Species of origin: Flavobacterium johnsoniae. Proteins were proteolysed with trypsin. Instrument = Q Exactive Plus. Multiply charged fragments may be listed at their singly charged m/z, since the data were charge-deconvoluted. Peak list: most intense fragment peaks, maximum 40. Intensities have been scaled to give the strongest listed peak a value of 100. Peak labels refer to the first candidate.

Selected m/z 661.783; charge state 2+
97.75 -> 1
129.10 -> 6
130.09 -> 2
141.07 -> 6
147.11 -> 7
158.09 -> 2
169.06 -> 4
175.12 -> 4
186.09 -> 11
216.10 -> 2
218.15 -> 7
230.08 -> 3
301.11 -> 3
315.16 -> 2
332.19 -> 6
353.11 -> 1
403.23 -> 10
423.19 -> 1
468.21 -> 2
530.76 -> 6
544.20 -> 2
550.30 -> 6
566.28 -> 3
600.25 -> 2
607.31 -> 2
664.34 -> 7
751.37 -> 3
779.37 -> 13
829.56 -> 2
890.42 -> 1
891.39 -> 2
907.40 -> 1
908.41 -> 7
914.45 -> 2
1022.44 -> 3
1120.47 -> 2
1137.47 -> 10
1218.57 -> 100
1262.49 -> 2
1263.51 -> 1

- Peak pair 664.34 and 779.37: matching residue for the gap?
  The peaks are 115.03 apart, matching aspartate (D) with residue mass 115.03.

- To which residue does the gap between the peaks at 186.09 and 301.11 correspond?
  gap=115.02; residue=asparagine (N) with deamidation; residue mass=115.03

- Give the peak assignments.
  m/z 147.11: y1+
m/z 218.15: y2+
m/z 332.19: y3+
m/z 403.23: y4+
m/z 550.30: y5+
m/z 664.34: y6+
m/z 779.37: y7+
m/z 908.41: y8+
m/z 1022.44: y9+
m/z 1137.47: y10+
m/z 186.09: b2+
m/z 301.11: b3+
m/z 544.20: b5+
m/z 129.10: y1-H2O+
m/z 130.09: y1-NH3+
m/z 315.16: y3-NH3+
m/z 169.06: b2-NH3+
m/z 158.09: a2+
m/z 230.08: internal NN(+0.98)

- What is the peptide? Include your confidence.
  ANN(+0.98)NEDNFANAK
Reliability: 0.99

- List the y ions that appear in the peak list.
  y1, y2, y3, y4, y5, y6, y7, y8, y9 and y10.